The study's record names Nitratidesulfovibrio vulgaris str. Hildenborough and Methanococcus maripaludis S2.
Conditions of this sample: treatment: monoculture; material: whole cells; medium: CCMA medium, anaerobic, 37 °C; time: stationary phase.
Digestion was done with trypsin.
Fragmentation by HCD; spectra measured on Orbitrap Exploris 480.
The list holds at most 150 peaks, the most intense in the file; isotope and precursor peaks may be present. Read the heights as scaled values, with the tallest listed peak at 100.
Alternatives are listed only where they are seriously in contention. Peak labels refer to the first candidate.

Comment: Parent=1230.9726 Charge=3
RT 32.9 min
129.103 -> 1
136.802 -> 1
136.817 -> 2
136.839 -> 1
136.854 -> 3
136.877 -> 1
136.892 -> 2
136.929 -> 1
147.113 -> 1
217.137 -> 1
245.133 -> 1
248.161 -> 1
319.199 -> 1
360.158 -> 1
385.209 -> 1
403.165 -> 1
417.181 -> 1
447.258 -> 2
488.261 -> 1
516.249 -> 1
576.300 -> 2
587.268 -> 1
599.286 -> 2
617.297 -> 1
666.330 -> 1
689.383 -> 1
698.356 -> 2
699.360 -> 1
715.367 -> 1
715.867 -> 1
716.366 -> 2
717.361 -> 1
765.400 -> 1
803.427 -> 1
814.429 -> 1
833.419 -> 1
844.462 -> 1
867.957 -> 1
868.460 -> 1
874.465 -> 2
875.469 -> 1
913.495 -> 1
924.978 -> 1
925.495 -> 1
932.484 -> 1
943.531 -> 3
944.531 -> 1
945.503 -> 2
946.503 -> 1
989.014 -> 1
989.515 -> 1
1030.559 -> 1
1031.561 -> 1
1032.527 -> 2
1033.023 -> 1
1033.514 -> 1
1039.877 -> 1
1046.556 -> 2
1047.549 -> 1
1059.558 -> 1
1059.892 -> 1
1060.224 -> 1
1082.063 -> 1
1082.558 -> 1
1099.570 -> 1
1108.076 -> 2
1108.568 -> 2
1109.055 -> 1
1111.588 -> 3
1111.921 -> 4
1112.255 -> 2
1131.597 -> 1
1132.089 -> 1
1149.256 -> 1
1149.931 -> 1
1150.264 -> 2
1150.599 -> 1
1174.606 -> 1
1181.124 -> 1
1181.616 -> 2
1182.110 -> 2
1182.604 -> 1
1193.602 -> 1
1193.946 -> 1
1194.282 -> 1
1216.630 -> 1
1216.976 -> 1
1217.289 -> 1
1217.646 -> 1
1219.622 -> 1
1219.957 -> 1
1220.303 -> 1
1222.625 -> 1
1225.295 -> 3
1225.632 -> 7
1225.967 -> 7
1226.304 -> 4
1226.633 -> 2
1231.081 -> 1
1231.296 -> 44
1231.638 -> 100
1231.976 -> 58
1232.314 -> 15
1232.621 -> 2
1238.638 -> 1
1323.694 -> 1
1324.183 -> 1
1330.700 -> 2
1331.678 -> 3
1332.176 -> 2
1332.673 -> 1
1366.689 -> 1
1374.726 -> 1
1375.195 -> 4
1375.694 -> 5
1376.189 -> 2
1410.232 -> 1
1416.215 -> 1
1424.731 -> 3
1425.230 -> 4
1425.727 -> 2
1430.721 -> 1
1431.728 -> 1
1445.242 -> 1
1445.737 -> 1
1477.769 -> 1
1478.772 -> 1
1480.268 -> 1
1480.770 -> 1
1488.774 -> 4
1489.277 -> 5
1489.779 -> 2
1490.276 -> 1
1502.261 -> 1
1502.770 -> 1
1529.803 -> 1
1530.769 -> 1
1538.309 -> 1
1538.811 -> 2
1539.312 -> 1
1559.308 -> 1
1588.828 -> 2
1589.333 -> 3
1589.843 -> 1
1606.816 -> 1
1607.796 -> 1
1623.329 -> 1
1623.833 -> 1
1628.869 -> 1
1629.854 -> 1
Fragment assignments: no ion series assigned
Possible peptides: no reliable match